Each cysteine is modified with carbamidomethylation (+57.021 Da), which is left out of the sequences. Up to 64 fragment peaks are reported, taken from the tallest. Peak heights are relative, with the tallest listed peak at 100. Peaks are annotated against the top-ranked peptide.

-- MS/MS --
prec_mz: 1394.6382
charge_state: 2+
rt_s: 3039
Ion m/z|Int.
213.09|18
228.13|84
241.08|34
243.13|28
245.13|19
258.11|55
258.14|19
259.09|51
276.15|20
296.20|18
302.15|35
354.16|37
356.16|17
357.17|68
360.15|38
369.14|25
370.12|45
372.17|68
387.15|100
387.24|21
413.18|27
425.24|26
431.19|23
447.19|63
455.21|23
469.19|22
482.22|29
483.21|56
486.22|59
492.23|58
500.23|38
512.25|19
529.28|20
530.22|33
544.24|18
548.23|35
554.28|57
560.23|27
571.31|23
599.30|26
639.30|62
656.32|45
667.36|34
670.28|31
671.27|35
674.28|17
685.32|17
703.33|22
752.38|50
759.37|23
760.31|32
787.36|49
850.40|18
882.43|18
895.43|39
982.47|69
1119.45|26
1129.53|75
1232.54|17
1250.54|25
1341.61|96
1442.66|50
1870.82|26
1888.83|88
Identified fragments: y2 276.15, y4 492.23, y5 639.30, y6 752.38, y7 895.43, y8 982.47, y9 1129.53, y11 1341.61, y12 1442.66, y16 1888.83, b2 228.13, b3 357.17, b4 486.22, b5 599.30, b7 787.36, y2-H2O 258.14, y16-H2O 1870.82, b4-NH3 469.19, b8-H2O 882.43, a5 571.31, a7 759.37, internal-PD 213.09, internal-EE-H2O 241.08, internal-EL 243.13, internal-LM 245.13, internal-QE 258.11, internal-EE 259.09, internal-LMG 302.15, internal-EEL-H2O 354.16, internal-PDF 360.15, internal-QEE-H2O 369.14, internal-EEL 372.17, internal-QEE 387.15, internal-ELMG 431.19, internal-PSFD 447.19, internal-QEEL 500.23, internal-PSFDT 548.23, internal-PDFSE(me)L 703.33
ID: VQEELMGIPSFDTPDFSE(me)LFSEEK [fairly high, 90%]
Modified residues: methylation on E18
Elemental formula: C125H186N26O44S
Monoisotopic mass: 2787.2837 Da
Bond coverage: 15 of 23
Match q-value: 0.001
From protein: Acyl-CoA dehydrogenase domain protein (Fjoh_4756, A5FAM0)
Position in protein: 441-464
Taxon: Flavobacterium johnsoniae
Measured neutral mass: 2787.262 Da
Order not fixed by the main ion series: V1-Q2, M6-G7, P9-D12, P14-D15, S21-E22, E23-K24

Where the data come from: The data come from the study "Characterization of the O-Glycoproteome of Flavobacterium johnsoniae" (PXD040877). The origin of the sample is Flavobacterium johnsoniae UW101. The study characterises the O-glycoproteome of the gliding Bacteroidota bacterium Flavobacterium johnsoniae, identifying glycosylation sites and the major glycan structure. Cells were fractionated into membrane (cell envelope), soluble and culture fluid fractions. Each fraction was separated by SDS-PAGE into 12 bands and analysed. The sample: strain: UW101; material: soluble fraction; extract: SDS-PAGE gel bands, trypsin digest. The digesting enzyme was trypsin. Instrument | Orbitrap Fusion Lumos.